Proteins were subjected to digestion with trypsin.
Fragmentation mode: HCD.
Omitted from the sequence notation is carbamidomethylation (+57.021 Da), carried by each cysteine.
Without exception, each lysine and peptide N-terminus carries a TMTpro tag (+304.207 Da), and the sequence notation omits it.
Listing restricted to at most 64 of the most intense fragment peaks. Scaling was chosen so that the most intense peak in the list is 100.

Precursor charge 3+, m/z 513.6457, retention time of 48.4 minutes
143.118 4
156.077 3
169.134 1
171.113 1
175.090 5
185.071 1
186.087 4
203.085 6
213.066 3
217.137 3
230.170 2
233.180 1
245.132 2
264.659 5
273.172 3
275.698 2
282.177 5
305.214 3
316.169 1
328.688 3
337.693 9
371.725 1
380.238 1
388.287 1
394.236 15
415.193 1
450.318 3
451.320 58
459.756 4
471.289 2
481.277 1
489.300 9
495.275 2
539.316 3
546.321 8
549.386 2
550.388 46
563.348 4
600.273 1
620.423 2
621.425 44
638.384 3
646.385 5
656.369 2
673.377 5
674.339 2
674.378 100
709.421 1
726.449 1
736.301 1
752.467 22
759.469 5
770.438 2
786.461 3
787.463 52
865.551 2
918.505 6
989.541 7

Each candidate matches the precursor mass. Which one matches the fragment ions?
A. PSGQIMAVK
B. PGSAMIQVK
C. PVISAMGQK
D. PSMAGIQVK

A, namely PSGQIMAVK. Looking at matched b and y ions, we get 12 for A, 5 for B, 1 for C and 5 for D.

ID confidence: 99%
Ion assignments: 143.118 (internal AV-28); 171.113 (internal AV); 175.090 (internal MA-28); 186.087 (internal GQ); 203.085 (internal MA); 217.137 (internal IM-28); 245.132 (internal IM); 275.698 (y2^2); 305.214 (cleaved tag); 316.169 (internal IMA); 451.320 (y1); 471.289 (b2-18); 489.300 (b2); 546.321 (b3); 550.388 (y2); 621.425 (y3); 646.385 (a4); 656.369 (b4-18); 674.378 (b4); 752.467 (y4); 759.469 (a5); 770.438 (b5-17); 787.463 (b5); 865.551 (y5); 918.505 (b6); 989.541 (b7)